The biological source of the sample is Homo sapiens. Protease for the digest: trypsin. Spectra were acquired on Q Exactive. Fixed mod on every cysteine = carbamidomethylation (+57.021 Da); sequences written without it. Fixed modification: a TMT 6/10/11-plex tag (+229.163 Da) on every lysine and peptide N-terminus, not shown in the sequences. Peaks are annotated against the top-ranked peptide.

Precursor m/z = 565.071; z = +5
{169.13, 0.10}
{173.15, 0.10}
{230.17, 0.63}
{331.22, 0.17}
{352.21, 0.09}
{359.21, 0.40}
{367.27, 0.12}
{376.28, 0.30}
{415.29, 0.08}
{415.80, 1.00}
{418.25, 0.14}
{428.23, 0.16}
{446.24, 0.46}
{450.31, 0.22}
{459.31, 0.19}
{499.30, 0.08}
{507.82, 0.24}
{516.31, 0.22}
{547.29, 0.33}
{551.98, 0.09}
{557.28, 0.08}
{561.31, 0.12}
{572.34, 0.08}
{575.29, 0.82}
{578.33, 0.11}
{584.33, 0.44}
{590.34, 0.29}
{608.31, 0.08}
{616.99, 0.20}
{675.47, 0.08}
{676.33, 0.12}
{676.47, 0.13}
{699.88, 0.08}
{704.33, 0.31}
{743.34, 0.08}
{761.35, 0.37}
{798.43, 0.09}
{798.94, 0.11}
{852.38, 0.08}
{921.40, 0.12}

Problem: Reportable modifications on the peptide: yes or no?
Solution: Yes, this peptide carries phosphorylation on S11 and phosphorylation on S15.

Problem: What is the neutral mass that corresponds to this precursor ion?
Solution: It comes to 2820.319 Da, via (m/z − 1.00728) × 5.

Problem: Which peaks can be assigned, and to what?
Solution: 230.17 intact tag | 331.22 a1 | 359.21 b1 | 367.27 y2++ | 376.28 y1 | 415.80 y3++ | 418.25 a2 | 428.23 b2-H2O | 446.24 b2 | 450.31 y4-H3PO4++ | 507.82 y5-H3PO4++ | 547.29 a3 | 557.28 b3-H2O | 572.34 y6-H3PO4++ | 575.29 b3 | 676.33 a4 | 704.33 b4 | 743.34 b5-H2O | 761.35 b5

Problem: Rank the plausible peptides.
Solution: {"ESEEGNPVRGS(+79.97)EEDS(+79.97)PKK": "near certain, 99%"}

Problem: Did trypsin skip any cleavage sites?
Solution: Uncut after R9 and K17; total 2.